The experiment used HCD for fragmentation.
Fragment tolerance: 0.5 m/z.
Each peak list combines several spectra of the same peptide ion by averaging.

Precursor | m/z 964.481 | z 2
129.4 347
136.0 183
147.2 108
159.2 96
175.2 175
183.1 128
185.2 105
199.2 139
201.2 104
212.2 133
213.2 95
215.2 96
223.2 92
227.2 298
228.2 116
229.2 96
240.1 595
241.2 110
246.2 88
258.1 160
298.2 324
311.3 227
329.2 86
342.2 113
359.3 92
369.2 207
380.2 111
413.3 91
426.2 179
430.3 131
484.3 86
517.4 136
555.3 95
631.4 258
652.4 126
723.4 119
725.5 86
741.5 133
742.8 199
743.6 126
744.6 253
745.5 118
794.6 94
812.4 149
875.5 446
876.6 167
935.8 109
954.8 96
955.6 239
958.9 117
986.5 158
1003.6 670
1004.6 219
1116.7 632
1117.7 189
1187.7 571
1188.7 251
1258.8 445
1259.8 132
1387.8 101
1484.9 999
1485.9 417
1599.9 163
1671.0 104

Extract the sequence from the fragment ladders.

Precursor m/z = 964.481, charge = 2+, neutral mass = 1926.947 Da.

y fragments, read from the C-terminus, starting with one water and one proton (19.018):
y1 175.2: +156.2 = R
y2 246.2: +71.0 = A
y3 359.3: +113.1 = L/I
y4 430.3: +71.0 = A
y5 517.4: +87.1 = S
y6 631.4: +114.0 = N
y7 744.6: +113.2 = L/I
y8 875.5: +130.9 = M
y9 1003.6: +128.1 = K/Q
y10 1116.7: +113.1 = L/I
y11 1187.7: +71.0 = A
y12 1258.8: +71.1 = A
y13 1387.8: +129.0 = E
y14 1484.9: +97.1 = P
y15 1599.9: +115.0 = D
y16 1671.0: +71.1 = A
Last y -> MH+ (whole peptide): 257.0 = a gap consistent with A + W, or E + K/Q, or R + T

From a start of one proton (1.007), the b ions read from the N-terminal end:
b2 258.1: +257.1 = a gap consistent with A + W, or E + K/Q, or R + T
b3 329.2: +71.1 = A
b? 741.5: +412.3 = an unresolved gap
b? 812.4: +70.9 = A

These steps get as far as {257.1}ADPEAAL(K/Q)MLNSALAR, leaving the gaps open. L = Leu or Ile.

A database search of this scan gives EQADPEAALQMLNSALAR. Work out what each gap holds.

257.1: EQ, 257.101 by calculation
Its calculated mass is 1926.947 Da, and the precursor gives 1926.947.

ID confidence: almost certain, 99%
Peaks accounted for: {"y1": 175.2, "y2": 246.2, "y3": 359.3, "y4": 430.3, "y5": 517.4, "y6": 631.4, "y7": 744.6, "y8": 875.5, "y9": 1003.6, "y10": 1116.7, "y11": 1187.7, "y12": 1258.8, "y13": 1387.8, "y14": 1484.9, "y15": 1599.9, "y16": 1671.0, "b2": 258.1, "b3": 329.2, "b7": 741.5, "b8": 812.4, "y3-17": 342.2, "y4-17": 413.3, "y9-17": 986.5, "b2-18": 240.1, "b3-18": 311.3, "b4-18": 426.2, "b6-18": 652.4, "b7-18": 723.4, "precursor-18(2+)": 955.6, "y7+i": 745.5, "y8+i": 876.6, "y9+i": 1004.6, "y10+i": 1117.7, "y11+i": 1188.7, "y12+i": 1259.8, "y14+i": 1485.9}